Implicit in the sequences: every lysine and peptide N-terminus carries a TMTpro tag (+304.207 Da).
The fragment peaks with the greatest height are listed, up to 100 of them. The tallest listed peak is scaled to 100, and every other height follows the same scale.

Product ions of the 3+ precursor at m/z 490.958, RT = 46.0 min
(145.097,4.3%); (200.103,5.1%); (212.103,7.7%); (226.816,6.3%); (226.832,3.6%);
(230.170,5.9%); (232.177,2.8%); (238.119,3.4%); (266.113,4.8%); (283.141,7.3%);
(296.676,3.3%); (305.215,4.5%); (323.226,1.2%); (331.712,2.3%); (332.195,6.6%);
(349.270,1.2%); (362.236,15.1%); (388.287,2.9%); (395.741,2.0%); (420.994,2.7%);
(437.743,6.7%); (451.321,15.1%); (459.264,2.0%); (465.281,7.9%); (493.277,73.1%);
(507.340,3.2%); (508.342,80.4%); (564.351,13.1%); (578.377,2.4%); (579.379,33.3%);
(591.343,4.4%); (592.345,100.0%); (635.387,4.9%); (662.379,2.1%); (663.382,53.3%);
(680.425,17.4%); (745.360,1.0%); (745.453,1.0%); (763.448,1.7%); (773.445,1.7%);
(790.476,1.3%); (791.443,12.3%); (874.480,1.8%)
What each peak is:
  451.321 y1 +K
  508.342 y2 +G
  579.379 y3 +A
  680.425 y4 +T
  362.236 b1 +G
  493.277 b2 +M
  592.345 b3 +V
  663.382 b4 +A
  791.443 b5 +Q
  331.712 y4-H2O++
  790.476 y5-H2O
  395.741 y5-H2O++
  874.480 b6-H2O
  465.281 a2
  564.351 a3
  635.387 a4
  763.448 a5
  200.103 internal-AQ
  305.215 whole tag
Call: GMVAQTAGK, 0.99
Molecular formula: C51[13C]14H113N13[15N]4O18S
Calculated monoisotopic mass: 1469.8521 Da
Intensity explained: 83%
Cleavages seen: 8 of 8
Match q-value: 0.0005
Measured neutral mass: 1469.852 Da
Order not shown by the fragments: none

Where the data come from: Digestion: trypsin. Acquisition instrument: Orbitrap Fusion Lumos.